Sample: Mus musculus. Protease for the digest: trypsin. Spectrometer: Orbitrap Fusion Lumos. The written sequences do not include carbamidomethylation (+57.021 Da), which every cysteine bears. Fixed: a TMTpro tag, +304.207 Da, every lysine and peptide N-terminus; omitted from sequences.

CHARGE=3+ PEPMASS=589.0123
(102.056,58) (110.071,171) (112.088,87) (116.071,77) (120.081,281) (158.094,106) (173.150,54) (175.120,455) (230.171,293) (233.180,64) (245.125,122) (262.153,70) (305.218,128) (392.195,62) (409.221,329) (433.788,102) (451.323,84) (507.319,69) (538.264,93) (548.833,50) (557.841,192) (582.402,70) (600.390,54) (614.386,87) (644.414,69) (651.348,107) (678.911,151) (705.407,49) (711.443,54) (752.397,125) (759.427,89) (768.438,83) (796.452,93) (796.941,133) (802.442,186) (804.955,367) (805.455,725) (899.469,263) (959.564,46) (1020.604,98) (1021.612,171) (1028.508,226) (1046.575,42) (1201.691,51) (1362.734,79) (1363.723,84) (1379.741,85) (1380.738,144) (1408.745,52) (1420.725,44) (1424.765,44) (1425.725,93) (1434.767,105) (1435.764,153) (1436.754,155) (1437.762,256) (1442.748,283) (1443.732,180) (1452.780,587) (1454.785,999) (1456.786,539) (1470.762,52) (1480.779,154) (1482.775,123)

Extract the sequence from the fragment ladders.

The neutral mass calculated from the precursor m/z 589.0123 and charge 3+ is 1764.015 Da.

Reading from the C-terminal end, the y series starts at water plus a proton (19.018):
y1 175.120: +156.102 = R
y2 262.153: +87.033 = S
y3 409.221: +147.068 = F
y4 538.264: +129.043 = E
y5 651.348: +113.084 = L/I
y6 752.397: +101.049 = T
y7 899.469: +147.072 = F
y8 1028.508: +129.039 = E
How far from the last y ion to MH+? 736.51 = K(+304.21) with the terminal +304.21

Sequence matched: KEFTLEFSR (theoretical mass 1764.007 Da). The masses do not tell L from I, so that choice is not read from the ladders.

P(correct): 99%
Fragment matches: 175.120: y1, 409.221: y3, 120.081: immonium F, 899.469: y7, 1028.508: y8, 557.841: b4^2+, 678.911: b6^2+, 305.218: tag ion, 752.397: y6, 245.125: y2-NH3, 651.348: y5, 158.094: y1-NH3, 433.788: b2^2+, 538.264: y4, 614.386: b5^2+, 112.088: immonium R-NH3, 262.153: y2, 507.319: b3^2+, 392.195: y3-NH3, 102.056: immonium E, 548.833: b4-H2O^2+